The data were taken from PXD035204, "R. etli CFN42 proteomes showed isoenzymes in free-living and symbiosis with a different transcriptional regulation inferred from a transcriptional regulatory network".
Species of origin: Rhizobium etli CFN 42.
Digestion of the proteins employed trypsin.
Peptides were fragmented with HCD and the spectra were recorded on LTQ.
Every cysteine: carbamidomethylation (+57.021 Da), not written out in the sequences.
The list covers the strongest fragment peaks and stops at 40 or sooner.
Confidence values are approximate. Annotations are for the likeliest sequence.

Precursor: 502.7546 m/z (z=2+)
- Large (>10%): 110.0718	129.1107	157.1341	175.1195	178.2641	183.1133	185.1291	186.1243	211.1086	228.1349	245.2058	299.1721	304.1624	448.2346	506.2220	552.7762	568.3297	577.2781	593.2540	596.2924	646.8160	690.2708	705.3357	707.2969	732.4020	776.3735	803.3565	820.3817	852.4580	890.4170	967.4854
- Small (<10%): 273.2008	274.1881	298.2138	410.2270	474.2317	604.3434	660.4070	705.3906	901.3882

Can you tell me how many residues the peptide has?
Residues: 9.

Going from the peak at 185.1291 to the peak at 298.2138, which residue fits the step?
Observed 113.0847, residue mass 113.0841, matched to leucine or isoleucine (L/I).

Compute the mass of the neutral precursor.
1003.495 Da; that is (m/z − 1.00728) times 2.

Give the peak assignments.
y(1) 175.12, y(2) 304.16, y(4) 506.22, y(5) 593.25, y(6) 707.30, y(7) 820.38, b(2) 185.13, b(3) 298.21, y(6)-NH3 690.27, y(7)-NH3 803.36, a(2) 157.13, internal LN 228.13

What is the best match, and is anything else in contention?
{"ALLNSSDER": "99%"}

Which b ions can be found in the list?
b2 and b3.

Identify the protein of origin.
Cell division protein FtsA (ftsA, Q2K6C7), residues 289 to 297.